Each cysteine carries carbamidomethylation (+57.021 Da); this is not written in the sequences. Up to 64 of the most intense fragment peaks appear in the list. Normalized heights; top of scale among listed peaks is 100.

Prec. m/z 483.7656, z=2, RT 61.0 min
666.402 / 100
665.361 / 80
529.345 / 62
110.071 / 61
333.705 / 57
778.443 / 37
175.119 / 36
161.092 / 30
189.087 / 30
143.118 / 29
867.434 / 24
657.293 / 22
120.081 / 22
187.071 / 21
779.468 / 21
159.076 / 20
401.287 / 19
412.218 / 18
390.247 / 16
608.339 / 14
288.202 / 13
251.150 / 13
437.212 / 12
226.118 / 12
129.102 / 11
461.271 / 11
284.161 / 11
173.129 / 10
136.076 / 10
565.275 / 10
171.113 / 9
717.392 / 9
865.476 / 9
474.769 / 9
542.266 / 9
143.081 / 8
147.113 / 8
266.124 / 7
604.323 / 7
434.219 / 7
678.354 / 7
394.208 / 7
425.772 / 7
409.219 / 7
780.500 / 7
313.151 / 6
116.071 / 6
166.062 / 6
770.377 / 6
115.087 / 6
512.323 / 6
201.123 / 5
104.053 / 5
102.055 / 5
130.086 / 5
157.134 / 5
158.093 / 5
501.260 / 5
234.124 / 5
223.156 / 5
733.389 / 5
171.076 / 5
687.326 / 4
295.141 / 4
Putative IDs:
- TSIGFGASVK: 0.99
Calculated mass: 965.5182 Da; Share of listed intensity explained: 26%; Bond coverage: 6 of 9; Source protein: ATP-dependent Clp protease ATP-binding subunit ClpX (clpX, Q1MIM6); Location: 267-276; Species: Rhizobium johnstonii; Observed mass: 965.517 Da; Order not shown by the fragments: G6-V9
Fragment annotation: 120.081 is F immonium, 129.102 is y1-H2O, 130.086 is y1-NH3, 147.113 is y1, 161.092 is a2, 171.076 is b2-H2O, 189.087 is b2, 284.161 is b3-H2O, 461.271 is y5, 608.339 is y6, 665.361 is y7, 778.443 is y8, 865.476 is y9

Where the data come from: The peptides come from proteins digested with trypsin. Peptides were fragmented with HCD and the spectra were recorded on Orbitrap Exploris 480.